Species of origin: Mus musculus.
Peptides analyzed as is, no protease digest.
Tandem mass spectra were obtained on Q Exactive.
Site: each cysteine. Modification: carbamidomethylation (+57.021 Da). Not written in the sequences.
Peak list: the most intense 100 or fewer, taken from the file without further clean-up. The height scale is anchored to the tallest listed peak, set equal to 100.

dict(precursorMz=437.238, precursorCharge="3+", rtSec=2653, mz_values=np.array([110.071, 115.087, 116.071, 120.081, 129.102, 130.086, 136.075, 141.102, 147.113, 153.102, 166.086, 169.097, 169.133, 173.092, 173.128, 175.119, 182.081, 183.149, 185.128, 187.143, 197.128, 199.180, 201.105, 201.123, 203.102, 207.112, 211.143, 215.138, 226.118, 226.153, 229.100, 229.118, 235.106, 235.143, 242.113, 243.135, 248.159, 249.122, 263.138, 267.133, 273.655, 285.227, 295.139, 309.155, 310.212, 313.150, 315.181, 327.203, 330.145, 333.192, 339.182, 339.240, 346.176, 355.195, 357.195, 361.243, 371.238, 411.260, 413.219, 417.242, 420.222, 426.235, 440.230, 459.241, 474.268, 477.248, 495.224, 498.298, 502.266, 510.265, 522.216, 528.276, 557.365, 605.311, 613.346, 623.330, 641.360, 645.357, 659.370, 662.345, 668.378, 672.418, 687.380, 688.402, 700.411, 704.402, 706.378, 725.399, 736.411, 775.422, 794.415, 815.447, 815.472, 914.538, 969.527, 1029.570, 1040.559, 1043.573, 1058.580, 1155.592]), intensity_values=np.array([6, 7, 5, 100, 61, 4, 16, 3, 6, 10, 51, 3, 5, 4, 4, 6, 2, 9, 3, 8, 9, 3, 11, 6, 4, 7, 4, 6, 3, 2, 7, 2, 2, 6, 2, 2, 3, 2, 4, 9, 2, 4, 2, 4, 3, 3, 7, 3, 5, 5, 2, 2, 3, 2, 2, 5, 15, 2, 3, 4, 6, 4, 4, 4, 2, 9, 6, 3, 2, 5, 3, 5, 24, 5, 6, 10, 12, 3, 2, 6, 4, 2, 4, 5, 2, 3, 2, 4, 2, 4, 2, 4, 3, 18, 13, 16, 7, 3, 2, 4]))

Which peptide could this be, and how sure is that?
  GKFSGPLKPMTF (0.99)

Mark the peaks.
* 120.08 = imm. F
* 166.09 = y1
* 623.33 = y5
* 477.25 = b5
* 267.13 = y2
* 315.18 = b3-H2O
* 495.22 = y4
* 420.22 = b4
* 330.15 = internal-PMT
* 605.31 = y5-H2O
* 333.19 = b3
* 815.45 = y7-H2O
* 668.38 = internal-PLKPMT
* 459.24 = b5-H2O
* 687.38 = b7
* 169.10 = b2-NH3
* 1043.57 = b10
* 815.47 = b8
* 242.11 = internal-SGP
* 355.20 = internal-SGPL
* 736.41 = y6
* 339.24 = internal-PLK
* 357.20 = internal-KPM
* 249.12 = y2-H2O

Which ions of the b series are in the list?
b3, b4, b5, b7, b8 and b10.

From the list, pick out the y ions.
y1, y2, y4, y5 and y6.

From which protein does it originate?
Cadherin-17 (Cdh17, Q9R100), residues 24 to 35.